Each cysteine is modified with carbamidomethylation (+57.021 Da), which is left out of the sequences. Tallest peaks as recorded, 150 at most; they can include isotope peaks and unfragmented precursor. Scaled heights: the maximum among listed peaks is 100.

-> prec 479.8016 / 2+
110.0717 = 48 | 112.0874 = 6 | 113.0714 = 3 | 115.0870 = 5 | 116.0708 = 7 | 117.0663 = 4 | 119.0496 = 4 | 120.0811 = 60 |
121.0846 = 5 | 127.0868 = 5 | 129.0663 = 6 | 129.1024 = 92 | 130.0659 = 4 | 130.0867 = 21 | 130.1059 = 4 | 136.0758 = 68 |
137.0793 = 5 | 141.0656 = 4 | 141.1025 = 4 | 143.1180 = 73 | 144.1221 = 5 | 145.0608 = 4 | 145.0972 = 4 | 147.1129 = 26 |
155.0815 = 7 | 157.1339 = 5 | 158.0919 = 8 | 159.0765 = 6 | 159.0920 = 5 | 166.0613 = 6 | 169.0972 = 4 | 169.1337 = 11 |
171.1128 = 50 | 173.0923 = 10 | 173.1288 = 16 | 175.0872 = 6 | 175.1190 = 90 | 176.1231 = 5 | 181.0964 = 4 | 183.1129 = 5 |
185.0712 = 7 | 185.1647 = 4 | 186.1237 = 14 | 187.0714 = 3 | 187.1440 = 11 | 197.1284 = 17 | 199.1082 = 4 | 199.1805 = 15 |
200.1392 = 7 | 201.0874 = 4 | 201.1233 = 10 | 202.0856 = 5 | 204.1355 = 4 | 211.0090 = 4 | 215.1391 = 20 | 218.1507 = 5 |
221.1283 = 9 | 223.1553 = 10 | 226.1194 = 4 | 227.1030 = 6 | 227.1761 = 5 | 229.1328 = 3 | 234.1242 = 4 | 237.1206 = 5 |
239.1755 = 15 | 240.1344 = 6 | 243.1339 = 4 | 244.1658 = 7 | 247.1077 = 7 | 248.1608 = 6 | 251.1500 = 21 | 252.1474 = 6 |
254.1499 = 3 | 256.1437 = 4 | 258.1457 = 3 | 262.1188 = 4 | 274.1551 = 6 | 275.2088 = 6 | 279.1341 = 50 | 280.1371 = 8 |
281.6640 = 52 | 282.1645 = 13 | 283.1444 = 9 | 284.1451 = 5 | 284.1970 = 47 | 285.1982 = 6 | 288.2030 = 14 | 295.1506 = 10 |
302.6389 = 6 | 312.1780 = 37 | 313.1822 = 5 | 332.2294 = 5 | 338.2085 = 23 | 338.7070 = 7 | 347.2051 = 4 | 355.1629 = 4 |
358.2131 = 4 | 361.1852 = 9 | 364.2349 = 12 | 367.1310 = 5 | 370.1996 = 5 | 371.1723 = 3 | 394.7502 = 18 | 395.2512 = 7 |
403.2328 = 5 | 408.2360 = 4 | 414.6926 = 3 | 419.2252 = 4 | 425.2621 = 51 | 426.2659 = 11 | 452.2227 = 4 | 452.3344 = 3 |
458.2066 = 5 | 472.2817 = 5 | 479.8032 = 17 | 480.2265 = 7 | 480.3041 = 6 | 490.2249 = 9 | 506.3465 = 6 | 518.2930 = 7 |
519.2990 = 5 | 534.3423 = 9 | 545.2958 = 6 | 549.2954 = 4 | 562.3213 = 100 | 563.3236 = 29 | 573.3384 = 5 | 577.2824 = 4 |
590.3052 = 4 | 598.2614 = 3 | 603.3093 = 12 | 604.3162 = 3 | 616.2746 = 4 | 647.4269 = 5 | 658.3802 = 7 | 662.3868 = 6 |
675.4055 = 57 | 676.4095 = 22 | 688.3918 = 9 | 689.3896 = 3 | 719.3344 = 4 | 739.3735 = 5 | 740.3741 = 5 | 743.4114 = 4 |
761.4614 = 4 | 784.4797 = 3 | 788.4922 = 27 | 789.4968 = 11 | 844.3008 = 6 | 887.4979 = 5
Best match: GLLLHIHR
Chance of being right: 0.99
Alternative assignments: none found
Mods: none
Formula: C44H75N15O9
Calculated mass: 957.5872 Da
Error: +1.5 ppm
Cleavages seen: 6 of 7
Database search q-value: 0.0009
Neutral mass: 957.589 Da
Matched peaks: 562.3213 -> y4; 175.1190 -> y1; 143.1180 -> a2; 675.4055 -> y5; 281.6640 -> y4^2; 425.2621 -> y3; 171.1128 -> b2; 110.0717 -> imm. H; 284.1970 -> b3; 312.1780 -> y2; 563.3236 -> y4 13C; 788.4922 -> y6; 338.2085 -> y5^2; 676.4095 -> y5 13C; 251.1500 -> internal-LH; 394.7502 -> y6^2; 479.8032 -> precursor^2; 199.1805 -> internal-LL-CO; 282.1645 -> y4^2 13C; 364.2349 -> internal-LLH; 426.2659 -> y3 13C; 789.4968 -> y6 13C; 295.1506 -> y2-NH3; 223.1553 -> internal-LH-CO; 534.3423 -> b5; 158.0919 -> y1-NH3; 395.2512 -> y6^2 13C; 338.7070 -> y5^2 13C; 658.3802 -> y5-NH3; 480.3041 -> precursor^2 13C; 285.1982 -> b3 13C; 545.2958 -> y4-NH3; 506.3465 -> a5; 112.0874 -> imm. R-NH3; 144.1221 -> a2 13C; 313.1822 -> y2 13C; 227.1761 -> internal-LL; 647.4269 -> b6; 176.1231 -> y1 13C; 408.2360 -> y3-NH3; 784.4797 -> b7

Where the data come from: The sample was obtained from Brachypodium distachyon. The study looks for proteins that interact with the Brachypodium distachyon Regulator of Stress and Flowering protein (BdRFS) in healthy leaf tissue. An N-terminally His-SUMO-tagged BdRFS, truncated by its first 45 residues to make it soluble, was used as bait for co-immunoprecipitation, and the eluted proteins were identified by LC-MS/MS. Conditions of this sample: material: leaf; health: healthy; extract: co-immunoprecipitation eluate, in-gel trypsin digest. enzyme=trypsin. Measured on Q Exactive HF (HCD).